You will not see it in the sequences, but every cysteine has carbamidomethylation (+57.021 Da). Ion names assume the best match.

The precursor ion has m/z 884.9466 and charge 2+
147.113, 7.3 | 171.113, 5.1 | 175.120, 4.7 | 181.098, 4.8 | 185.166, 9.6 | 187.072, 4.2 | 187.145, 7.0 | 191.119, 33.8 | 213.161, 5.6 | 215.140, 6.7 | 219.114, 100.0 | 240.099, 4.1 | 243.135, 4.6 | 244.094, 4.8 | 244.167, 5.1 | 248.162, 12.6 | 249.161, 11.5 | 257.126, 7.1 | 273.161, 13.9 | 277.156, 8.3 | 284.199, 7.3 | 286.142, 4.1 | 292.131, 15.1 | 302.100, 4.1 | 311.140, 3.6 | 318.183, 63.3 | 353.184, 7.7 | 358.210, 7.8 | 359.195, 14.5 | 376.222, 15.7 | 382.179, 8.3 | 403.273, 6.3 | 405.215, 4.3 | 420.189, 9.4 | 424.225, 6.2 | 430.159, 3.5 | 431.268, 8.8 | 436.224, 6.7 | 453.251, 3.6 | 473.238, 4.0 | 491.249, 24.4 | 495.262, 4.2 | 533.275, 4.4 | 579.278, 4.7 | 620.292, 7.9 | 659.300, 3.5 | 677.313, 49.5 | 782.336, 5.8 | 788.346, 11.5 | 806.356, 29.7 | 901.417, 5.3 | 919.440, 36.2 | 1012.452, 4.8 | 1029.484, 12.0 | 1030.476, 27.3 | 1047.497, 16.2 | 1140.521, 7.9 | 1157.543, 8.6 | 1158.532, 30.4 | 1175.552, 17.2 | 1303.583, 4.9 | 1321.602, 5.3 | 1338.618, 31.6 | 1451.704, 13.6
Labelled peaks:
- y1, 147.113
- AV internal, 171.113
- VL-CO internal, 185.166
- EG internal, 187.072
- a2, 191.119
- VL internal, 213.161
- LE-CO internal, 215.140
- b2, 219.114
- LE internal, 243.135
- DQ internal, 244.094
- y2, 248.162
- LY-CO internal, 249.161
- QQ internal, 257.126
- LY internal, 277.156
- AVL internal, 284.199
- YQ internal, 292.131
- GED internal, 302.100
- b3, 318.183
- y3-H2O, 358.210
- y3-NH3, 359.195
- y3, 376.222
- a4, 403.273
- LYQ internal, 405.215
- YQQ internal, 420.189
- GEDQ internal, 430.159
- b4, 431.268
- y4-H2O, 473.238
- y4, 491.249
- LYQQ internal, 533.275
- y10-H2O++, 579.278
- y5, 620.292
- y6-H2O, 659.300
- y6, 677.313
- y7-H2O, 788.346
- y7, 806.356
- y8, 919.440
- y9-H2O, 1029.484
- y9-NH3, 1030.476
- y9, 1047.497
- y10-H2O, 1157.543
- y10-NH3, 1158.532
- y10, 1175.552
- y11-NH3, 1321.602
- y11, 1338.618
- y12, 1451.704
Suggested sequence: FAVLYQQLEGEDQTK
Certainty: confident
Close rivals: none in contention
PTMs: none; Share of listed intensity explained: 86%; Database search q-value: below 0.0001; Taxon: Zalophus californianus; Measured neutral mass: 1767.879 Da

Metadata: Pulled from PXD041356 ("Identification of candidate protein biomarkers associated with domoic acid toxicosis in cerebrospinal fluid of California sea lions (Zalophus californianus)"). The sample was prepared from Zalophus californianus. Proteomics of cerebrospinal fluid from stranded California sea lions to find candidate biomarkers of domoic acid toxicosis. Animals were grouped as acute toxicosis (n=8), chronic toxicosis (n=19) or no toxicosis (n=13), with 40 post-mortem CSF samples analysed label-free. Conditions of this sample: material: cerebrospinal fluid; setting: stranded animals in rehabilitation, collected post-mortem. Proteins were cut into peptides with trypsin. For these measurements the instrument was Orbitrap Fusion Lumos.